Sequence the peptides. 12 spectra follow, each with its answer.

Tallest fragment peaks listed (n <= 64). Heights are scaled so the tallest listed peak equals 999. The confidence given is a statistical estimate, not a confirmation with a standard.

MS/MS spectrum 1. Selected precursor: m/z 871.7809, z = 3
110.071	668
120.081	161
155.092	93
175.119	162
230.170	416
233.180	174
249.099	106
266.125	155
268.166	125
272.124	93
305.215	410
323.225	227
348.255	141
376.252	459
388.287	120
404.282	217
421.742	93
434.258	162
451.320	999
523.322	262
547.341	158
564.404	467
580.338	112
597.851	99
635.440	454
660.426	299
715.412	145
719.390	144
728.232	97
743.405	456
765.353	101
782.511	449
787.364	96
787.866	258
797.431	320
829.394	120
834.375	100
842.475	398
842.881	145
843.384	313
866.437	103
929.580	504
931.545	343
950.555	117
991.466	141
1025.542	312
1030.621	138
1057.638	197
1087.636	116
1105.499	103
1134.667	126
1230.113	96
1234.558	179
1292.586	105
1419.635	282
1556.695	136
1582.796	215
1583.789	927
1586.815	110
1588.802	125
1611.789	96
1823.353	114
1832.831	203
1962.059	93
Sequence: [+304.2071]-AFGYVC[+45.9877]GGEGQHQFFAIK[+304.2071], probable
Protein's organism: Mus musculus
Neutral mass: 2612.321 Da
Peak assignments: {"110.071": "H immonium", "120.081": "F immonium", "266.125": "int. QH", "305.215": "intact tag", "348.255": "a(1)", "376.252": "b(1)", "451.320": "y(1)", "523.322": "b(2)", "564.404": "y(2)", "580.338": "b(3)", "597.851": "y(7)^2", "635.440": "y(3)", "715.412": "a(4)", "743.405": "b(4)", "782.511": "y(4)", "834.375": "b(13)-NH3^2", "842.475": "b(5)", "842.881": "b(13)^2", "929.580": "y(5)", "991.466": "b(6)", "1057.638": "y(6)", "1234.558": "b(9)", "1419.635": "b(11)", "1556.695": "b(12)"}

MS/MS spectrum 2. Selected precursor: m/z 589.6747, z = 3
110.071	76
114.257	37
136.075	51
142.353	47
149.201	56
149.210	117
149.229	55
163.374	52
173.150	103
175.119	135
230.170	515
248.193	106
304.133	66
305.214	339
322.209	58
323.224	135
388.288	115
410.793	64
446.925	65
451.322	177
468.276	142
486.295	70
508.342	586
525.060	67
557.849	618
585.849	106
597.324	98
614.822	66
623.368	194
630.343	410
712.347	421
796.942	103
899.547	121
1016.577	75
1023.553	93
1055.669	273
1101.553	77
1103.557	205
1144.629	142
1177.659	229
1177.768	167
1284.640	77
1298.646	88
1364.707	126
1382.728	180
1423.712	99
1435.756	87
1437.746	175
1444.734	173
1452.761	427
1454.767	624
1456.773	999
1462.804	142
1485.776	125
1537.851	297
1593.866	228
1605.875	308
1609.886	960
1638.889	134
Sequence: [TMTpro]-YEDK[TMTpro]DGK[TMTpro], secure
Bond coverage: 6 of 6
Protein's organism: Mus musculus
Neutral mass: 1766.002 Da
Stretches of unproven order: none
Peak assignments: {"136.075": "Y immonium", "305.214": "intact tag", "451.322": "y(1)", "468.276": "b(1)", "508.342": "y(2)", "585.849": "y(5)^2", "597.324": "b(2)", "623.368": "y(3)", "630.343": "b(5)^2", "712.347": "b(3)", "1055.669": "y(4)", "1144.629": "b(4)"}

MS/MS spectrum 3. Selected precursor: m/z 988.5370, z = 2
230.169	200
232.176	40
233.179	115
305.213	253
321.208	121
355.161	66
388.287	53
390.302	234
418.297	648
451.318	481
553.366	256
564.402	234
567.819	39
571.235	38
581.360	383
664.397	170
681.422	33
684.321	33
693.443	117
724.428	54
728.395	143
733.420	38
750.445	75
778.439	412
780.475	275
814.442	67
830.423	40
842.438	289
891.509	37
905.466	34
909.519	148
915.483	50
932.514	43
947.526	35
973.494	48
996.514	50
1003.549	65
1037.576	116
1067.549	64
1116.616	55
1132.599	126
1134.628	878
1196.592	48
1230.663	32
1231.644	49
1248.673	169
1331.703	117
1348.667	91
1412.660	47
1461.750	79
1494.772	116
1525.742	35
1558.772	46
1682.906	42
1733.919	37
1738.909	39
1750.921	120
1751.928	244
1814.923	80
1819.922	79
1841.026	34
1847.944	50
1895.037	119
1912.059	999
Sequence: [TMTpro]-LYM[Oxidation]NPGAESELK[TMTpro], secure
Bond coverage: 11 of 11
Protein's organism: Mus musculus
Neutral mass: 1975.059 Da
Stretches of unproven order: none
Peak assignments: {"305.213": "intact tag", "355.161": "int. PGAE", "390.302": "a(1)", "418.297": "b(1)", "451.318": "y(1)", "553.366": "a(2)", "564.402": "y(2)", "567.819": "y(8)^2", "571.235": "int. PGAESE", "581.360": "b(2)", "664.397": "b(3)-CH4SO", "693.443": "y(3)", "728.395": "b(3)", "778.439": "b(4)-CH4SO", "780.475": "y(4)", "814.442": "a(4)", "842.438": "b(4)", "891.509": "y(5)-H2O", "909.519": "y(5)", "932.514": "b(6)-CH4SO", "996.514": "b(6)", "1003.549": "b(7)-CH4SO", "1037.576": "y(7)", "1067.549": "b(7)", "1116.616": "y(8)-H2O", "1132.599": "b(8)-CH4SO", "1134.628": "y(8)", "1196.592": "b(8)", "1230.663": "y(9)-H2O", "1231.644": "y(9)-NH3", "1248.673": "y(9)", "1331.703": "y(10)-CH4SO", "1348.667": "b(10)-CH4SO", "1412.660": "b(10)", "1461.750": "b(11)-CH4SO", "1494.772": "y(11)-CH4SO", "1525.742": "b(11)", "1558.772": "y(11)"}

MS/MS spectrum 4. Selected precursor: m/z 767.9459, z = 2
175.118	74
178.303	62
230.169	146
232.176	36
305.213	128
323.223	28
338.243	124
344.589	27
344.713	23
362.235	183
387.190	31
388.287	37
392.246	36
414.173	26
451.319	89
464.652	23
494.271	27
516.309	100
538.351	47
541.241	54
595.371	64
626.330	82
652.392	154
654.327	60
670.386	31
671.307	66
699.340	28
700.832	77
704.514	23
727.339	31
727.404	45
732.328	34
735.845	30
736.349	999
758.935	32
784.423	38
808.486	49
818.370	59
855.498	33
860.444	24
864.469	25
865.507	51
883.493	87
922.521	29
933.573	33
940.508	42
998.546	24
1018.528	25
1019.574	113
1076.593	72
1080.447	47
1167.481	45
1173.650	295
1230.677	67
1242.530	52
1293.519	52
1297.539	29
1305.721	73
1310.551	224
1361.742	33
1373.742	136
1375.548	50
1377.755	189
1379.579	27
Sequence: [TMTpro]-GPGPGGGVGGSK[TMTpro], secure
Bond coverage: 11 of 11
Protein's organism: Mus musculus
Neutral mass: 1533.877 Da
Stretches of unproven order: none
Peak assignments: {"305.213": "intact tag", "362.235": "b(1)", "451.319": "y(1)", "516.309": "b(3)", "538.351": "y(2)", "595.371": "y(3)", "652.392": "y(4)", "670.386": "b(5)", "727.404": "b(6)", "758.935": "p-H2O^2", "784.423": "b(7)", "808.486": "y(6)", "855.498": "a(8)", "865.507": "y(7)", "883.493": "b(8)", "922.521": "y(8)", "940.508": "b(9)", "1019.574": "y(9)", "1076.593": "y(10)", "1173.650": "y(11)"}

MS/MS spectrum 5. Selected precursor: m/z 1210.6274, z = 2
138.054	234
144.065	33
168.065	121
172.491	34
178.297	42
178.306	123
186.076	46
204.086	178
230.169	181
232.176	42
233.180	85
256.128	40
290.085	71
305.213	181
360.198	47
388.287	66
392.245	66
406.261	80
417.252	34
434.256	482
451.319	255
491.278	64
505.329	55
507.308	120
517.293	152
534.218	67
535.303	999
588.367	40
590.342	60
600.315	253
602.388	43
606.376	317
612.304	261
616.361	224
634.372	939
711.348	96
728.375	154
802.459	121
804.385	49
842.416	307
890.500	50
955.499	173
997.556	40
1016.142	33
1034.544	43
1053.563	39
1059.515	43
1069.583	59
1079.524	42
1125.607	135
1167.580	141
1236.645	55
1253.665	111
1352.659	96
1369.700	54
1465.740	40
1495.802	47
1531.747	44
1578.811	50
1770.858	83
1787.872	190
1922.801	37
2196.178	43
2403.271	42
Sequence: [+304.2071]-ETVPASYDQGLLNQC[+45.9877]K[+304.2071], probable
Protein's organism: Mus musculus
Neutral mass: 2419.240 Da
Peak assignments: {"256.128": "int. PAS", "305.213": "intact tag", "406.261": "a(1)", "434.256": "b(1)", "451.319": "y(1)", "507.308": "a(2)", "517.293": "b(2)-H2O", "534.218": "int. PASYD", "535.303": "b(2)", "600.315": "y(2)", "606.376": "a(3)", "616.361": "b(3)-H2O", "634.372": "b(3)", "711.348": "y(3)-NH3", "728.375": "y(3)", "802.459": "b(5)", "842.416": "y(4)", "955.499": "y(5)", "1034.544": "b(7)-H2O", "1125.607": "y(7)", "1167.580": "b(8)", "1236.645": "y(8)-NH3", "1253.665": "y(8)", "1352.659": "b(10)", "1465.740": "b(11)", "1531.747": "y(10)"}

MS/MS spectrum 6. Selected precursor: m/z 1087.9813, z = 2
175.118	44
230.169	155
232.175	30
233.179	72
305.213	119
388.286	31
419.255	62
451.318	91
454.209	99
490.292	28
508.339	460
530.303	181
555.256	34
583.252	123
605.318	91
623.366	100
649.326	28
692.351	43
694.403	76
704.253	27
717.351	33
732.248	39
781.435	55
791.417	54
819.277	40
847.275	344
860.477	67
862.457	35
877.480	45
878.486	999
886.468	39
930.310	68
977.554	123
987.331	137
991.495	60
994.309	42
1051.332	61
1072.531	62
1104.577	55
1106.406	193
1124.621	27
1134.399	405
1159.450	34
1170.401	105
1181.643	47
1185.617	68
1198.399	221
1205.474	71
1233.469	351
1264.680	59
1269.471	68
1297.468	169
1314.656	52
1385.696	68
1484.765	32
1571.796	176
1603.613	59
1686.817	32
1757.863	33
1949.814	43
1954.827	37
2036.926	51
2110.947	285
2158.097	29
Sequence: [+304.2071]-C[+45.9877]EC[+45.9877]DM[+15.9949]GFVPSADGK[+304.2071], probable
Protein's organism: Mus musculus
Neutral mass: 2173.948 Da
Peak assignments: {"305.213": "intact tag", "451.318": "y(1)", "454.209": "b(1)", "508.339": "y(2)", "555.256": "a(2)", "583.252": "b(2)", "623.366": "y(3)", "694.403": "y(4)", "704.253": "a(3)", "732.248": "b(3)", "781.435": "y(5)", "819.277": "a(4)", "847.275": "b(4)", "860.477": "y(6)-H2O", "878.486": "y(6)", "930.310": "b(5)-CH4SO", "977.554": "y(7)", "987.331": "b(6)-CH4SO", "994.309": "b(5)", "1051.332": "b(6)", "1124.621": "y(8)", "1134.399": "b(7)-CH4SO", "1170.401": "a(7)", "1181.643": "y(9)", "1198.399": "b(7)", "1233.469": "b(8)-CH4SO", "1264.680": "y(10)-CH4SO", "1269.471": "a(8)", "1297.468": "b(8)", "1603.613": "b(12)-CH4SO"}

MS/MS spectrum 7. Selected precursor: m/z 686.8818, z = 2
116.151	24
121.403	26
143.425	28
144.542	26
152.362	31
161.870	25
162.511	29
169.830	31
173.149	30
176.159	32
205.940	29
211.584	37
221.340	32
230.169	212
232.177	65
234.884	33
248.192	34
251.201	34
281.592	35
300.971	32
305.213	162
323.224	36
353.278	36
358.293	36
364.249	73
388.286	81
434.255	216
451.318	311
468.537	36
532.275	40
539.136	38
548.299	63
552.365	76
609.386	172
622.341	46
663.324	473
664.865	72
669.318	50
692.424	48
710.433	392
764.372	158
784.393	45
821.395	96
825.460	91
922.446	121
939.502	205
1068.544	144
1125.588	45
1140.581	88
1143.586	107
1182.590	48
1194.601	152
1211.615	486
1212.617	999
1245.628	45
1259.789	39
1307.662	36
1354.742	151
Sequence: [TMTpro]-ENDTGTK[TMTpro], secure
Bond coverage: 6 of 6
Protein's organism: Mus musculus
Neutral mass: 1371.749 Da
Stretches of unproven order: none
Peak assignments: {"305.213": "intact tag", "434.255": "b(1)", "451.318": "y(1)", "548.299": "b(2)", "552.365": "y(2)", "609.386": "y(3)", "663.324": "b(3)", "692.424": "y(4)-H2O", "710.433": "y(4)", "764.372": "b(4)", "821.395": "b(5)", "825.460": "y(5)", "922.446": "b(6)", "939.502": "y(6)"}

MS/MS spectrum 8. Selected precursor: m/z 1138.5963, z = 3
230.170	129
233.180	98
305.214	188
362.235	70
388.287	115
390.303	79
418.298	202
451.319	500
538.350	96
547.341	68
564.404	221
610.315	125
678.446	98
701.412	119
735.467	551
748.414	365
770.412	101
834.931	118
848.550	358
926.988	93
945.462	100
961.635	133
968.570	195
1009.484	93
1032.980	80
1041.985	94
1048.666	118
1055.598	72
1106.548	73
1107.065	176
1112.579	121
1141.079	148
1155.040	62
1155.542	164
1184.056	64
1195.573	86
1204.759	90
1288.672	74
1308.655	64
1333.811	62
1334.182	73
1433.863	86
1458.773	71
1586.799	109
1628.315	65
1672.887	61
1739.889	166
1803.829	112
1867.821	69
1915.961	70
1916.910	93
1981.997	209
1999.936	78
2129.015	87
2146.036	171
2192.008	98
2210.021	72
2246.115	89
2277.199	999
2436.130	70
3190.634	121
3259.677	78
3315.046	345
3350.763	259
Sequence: [TMTpro]-ITNDAREDEM[Oxidation]EENLTQVGSILGNLK[TMTpro], secure
Bond coverage: 14 of 24
Protein's organism: Mus musculus
Neutral mass: 3412.767 Da
Stretches of unproven order: T2-D4, A5-D8, E9-N13, T15-Q16
Peak assignments: {"305.214": "intact tag", "390.303": "a(1)", "418.298": "b(1)", "451.319": "y(1)", "564.404": "y(2)", "610.315": "b(8)^2", "678.446": "y(3)", "735.467": "y(4)", "748.414": "b(4)", "848.550": "y(5)", "961.635": "y(6)", "1048.666": "y(7)", "1155.040": "b(17)^2", "1155.542": "b(17)^2+i", "1204.759": "y(9)", "1433.863": "y(11)", "1803.829": "b(13)-CH4SO", "1867.821": "b(13)", "1916.910": "b(14)-CH4SO", "2192.008": "b(16)-H2O", "2210.021": "b(16)", "2436.130": "b(19)-NH3"}

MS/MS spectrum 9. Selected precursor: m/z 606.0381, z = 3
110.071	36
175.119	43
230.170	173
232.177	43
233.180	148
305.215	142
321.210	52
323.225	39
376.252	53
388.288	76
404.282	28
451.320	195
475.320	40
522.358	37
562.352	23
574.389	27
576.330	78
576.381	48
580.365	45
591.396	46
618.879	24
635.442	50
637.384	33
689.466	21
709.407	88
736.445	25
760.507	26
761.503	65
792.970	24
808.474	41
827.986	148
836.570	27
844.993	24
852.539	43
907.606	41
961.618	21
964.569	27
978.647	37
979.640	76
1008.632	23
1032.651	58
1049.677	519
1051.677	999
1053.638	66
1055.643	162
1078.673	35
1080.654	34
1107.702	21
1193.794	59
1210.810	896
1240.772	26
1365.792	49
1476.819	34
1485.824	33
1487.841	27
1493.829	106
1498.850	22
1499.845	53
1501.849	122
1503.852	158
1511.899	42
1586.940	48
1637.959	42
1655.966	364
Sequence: [TMTpro]-AAEK[TMTpro]VEEK[TMTpro], probable
Bond coverage: 6 of 7
Protein's organism: Mus musculus
Neutral mass: 1815.092 Da
Stretches of unproven order: A2-E3
Peak assignments: {"305.215": "intact tag", "376.252": "b(1)", "451.320": "y(1)", "562.352": "y(2)-H2O", "576.330": "b(3)", "580.365": "y(2)", "618.879": "b(6)^2", "709.407": "y(3)", "808.474": "y(4)", "1008.632": "b(4)", "1107.702": "b(5)", "1240.772": "y(5)", "1365.792": "b(7)"}

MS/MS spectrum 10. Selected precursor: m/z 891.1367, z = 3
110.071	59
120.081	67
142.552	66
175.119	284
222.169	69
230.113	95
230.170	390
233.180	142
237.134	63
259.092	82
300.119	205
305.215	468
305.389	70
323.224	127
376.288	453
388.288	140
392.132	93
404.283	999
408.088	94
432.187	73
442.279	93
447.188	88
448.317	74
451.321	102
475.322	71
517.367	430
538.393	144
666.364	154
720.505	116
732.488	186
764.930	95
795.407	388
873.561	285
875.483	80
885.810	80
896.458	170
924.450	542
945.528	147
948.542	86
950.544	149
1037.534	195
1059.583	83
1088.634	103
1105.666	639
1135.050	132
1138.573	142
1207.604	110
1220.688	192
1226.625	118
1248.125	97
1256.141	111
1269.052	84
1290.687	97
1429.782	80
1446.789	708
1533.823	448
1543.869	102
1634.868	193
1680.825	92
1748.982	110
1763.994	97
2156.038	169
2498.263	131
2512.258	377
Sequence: [+304.2071]-VLC[+45.9877]EELTSPEDQQELK[+304.2071]R, probable
Protein's organism: Mus musculus
Neutral mass: 2670.388 Da
Peak assignments: {"175.119": "y(1)", "259.092": "int. EE", "305.215": "intact tag", "376.288": "a(1)", "392.132": "int. LC[+45.9877]E", "404.283": "b(1)", "408.088": "int. C[+45.9877]EE", "517.367": "b(2)", "666.364": "b(3)", "720.505": "y(3)", "795.407": "b(4)", "896.458": "a(5)", "924.450": "b(5)", "1037.534": "b(6)", "1088.634": "y(6)-NH3", "1105.666": "y(6)", "1138.573": "b(7)", "1207.604": "b(8)-H2O", "1220.688": "y(7)", "1446.789": "y(9)", "1533.823": "y(10)", "1634.868": "y(11)"}

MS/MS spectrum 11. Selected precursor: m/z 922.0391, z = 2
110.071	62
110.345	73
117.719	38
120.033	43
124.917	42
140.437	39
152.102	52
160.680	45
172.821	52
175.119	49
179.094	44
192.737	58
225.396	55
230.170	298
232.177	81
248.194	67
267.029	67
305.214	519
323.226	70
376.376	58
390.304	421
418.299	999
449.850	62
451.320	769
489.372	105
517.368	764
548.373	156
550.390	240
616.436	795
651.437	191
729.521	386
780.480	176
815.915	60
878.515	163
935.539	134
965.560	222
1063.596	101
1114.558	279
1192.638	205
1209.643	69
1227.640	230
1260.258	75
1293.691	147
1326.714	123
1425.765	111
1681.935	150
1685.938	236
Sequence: [+304.2071]-IVVLC[+45.9877]GQETVK[+304.2071], probable
Protein's organism: Mus musculus
Neutral mass: 1842.064 Da
Peak assignments: {"305.214": "intact tag", "390.304": "a(1)", "418.299": "b(1)", "451.320": "y(1)", "489.372": "a(2)", "517.368": "b(2)", "550.390": "y(2)", "616.436": "b(3)", "651.437": "y(3)", "729.521": "b(4)", "780.480": "y(4)", "878.515": "b(5)", "935.539": "b(6)", "965.560": "y(6)", "1063.596": "b(7)", "1114.558": "y(7)", "1192.638": "b(8)", "1227.640": "y(8)", "1293.691": "b(9)", "1326.714": "y(9)"}

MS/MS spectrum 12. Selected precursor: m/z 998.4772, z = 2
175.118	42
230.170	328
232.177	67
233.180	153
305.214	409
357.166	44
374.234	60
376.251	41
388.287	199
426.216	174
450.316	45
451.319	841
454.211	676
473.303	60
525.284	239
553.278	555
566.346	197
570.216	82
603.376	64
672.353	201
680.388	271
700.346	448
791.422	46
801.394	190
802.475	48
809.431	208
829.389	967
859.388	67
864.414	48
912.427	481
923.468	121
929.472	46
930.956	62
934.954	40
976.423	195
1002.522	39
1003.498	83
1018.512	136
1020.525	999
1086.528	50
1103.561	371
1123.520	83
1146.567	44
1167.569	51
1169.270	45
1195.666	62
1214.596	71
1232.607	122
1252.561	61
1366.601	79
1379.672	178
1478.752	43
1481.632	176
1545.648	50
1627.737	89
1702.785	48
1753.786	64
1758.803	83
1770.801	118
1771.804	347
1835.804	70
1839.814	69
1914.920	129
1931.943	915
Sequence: [+304.2071]-C[+45.9877]VFEM[+15.9949]PNENDK[+304.2071], probable
Protein's organism: Mus musculus
Neutral mass: 1994.940 Da
Peak assignments: {"305.214": "intact tag", "426.216": "a(1)", "451.319": "y(1)", "454.211": "b(1)", "525.284": "a(2)", "553.278": "b(2)", "566.346": "y(2)", "570.216": "int. PNEND", "672.353": "a(3)", "680.388": "y(3)", "700.346": "b(3)", "791.422": "y(4)-H2O", "801.394": "a(4)", "809.431": "y(4)", "829.389": "b(4)", "912.427": "b(5)-CH4SO", "923.468": "y(5)", "976.423": "b(5)", "1002.522": "y(6)-H2O", "1003.498": "y(6)-NH3", "1020.525": "y(6)", "1103.561": "y(7)-CH4SO", "1123.520": "b(7)-CH4SO", "1167.569": "y(7)", "1232.607": "y(8)-CH4SO", "1252.561": "b(8)-CH4SO", "1366.601": "b(9)-CH4SO", "1379.672": "y(9)-CH4SO", "1481.632": "b(10)-CH4SO"}

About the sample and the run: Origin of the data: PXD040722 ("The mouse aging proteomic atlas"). The sample originates from Mus musculus. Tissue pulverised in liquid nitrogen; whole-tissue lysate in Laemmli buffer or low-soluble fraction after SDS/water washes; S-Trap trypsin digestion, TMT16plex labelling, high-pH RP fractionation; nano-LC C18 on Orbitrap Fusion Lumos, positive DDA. For digestion, trypsin was used. MS used: Orbitrap Fusion Lumos.